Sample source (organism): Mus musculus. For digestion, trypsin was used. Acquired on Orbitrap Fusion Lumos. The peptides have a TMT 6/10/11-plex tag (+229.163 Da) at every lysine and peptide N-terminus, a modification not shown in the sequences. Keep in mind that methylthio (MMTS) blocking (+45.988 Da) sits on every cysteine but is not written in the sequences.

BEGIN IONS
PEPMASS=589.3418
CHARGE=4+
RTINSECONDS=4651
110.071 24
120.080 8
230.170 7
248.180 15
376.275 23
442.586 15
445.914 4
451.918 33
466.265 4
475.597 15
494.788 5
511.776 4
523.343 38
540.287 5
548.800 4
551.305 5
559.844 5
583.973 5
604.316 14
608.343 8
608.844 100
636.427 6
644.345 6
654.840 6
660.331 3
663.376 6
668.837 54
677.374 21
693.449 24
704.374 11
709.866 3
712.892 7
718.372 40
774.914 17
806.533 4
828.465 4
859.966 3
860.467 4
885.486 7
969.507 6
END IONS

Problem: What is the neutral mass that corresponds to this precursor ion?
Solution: Computed: 2353.338 Da. Method: (m/z − 1.00728) × 4.

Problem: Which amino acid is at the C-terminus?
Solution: Residue: lysine (K).

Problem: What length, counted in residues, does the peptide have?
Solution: It has 18 residues.

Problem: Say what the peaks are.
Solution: [(110.071, "imm(H)"), (120.080, "imm(F)"), (230.170, "cleaved tag"), (376.275, "y1"), (511.776, "b8(2+)"), (523.343, "y2"), (540.287, "b9(2+)"), (604.316, "b10(2+)"), (636.427, "y3"), (644.345, "b4"), (668.837, "b11(2+)"), (693.449, "y4"), (718.372, "b12(2+)"), (774.914, "b13(2+)"), (806.533, "y5"), (828.465, "b6"), (859.966, "b15(2+)"), (860.467, "b15(2+) isotope"), (885.486, "b7")]

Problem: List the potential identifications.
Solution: VEADLAGHGQEVLIGLFK, 0.99